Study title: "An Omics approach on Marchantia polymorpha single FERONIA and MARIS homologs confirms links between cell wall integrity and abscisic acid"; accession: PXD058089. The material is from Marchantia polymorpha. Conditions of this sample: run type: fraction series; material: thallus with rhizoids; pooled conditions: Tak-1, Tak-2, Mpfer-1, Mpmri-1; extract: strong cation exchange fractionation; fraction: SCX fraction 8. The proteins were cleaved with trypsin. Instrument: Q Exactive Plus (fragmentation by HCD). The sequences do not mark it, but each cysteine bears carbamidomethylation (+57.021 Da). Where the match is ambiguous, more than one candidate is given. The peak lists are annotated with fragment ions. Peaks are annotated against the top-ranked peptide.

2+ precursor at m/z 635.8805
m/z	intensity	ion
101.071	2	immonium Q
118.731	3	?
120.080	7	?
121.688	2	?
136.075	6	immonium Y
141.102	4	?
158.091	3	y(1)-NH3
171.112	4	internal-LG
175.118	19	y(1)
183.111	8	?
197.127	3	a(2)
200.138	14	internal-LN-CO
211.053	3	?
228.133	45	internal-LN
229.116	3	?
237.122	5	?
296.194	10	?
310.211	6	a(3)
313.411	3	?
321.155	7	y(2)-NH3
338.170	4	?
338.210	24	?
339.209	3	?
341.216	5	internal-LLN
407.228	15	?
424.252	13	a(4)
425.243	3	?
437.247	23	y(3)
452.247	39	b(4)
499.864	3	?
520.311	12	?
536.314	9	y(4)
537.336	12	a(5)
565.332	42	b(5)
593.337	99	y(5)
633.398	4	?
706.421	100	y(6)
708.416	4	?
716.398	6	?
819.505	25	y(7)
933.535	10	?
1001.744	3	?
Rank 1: [Gln->pyro-Glu]-QLLNILGVVYR
Match probability: 0.99
PTMs: cyclisation to pyroglutamate on the N-terminus; Chemical formula: C60H99N15O15; Theoretical neutral mass: 1269.7445 Da; Precursor mass error: +1.5 ppm; Cleavages seen: 6 of 10; From protein: Alpha-1,4 glucan phosphorylase (AXG93_1335s1250, A0A176W7D3); Location: 588-598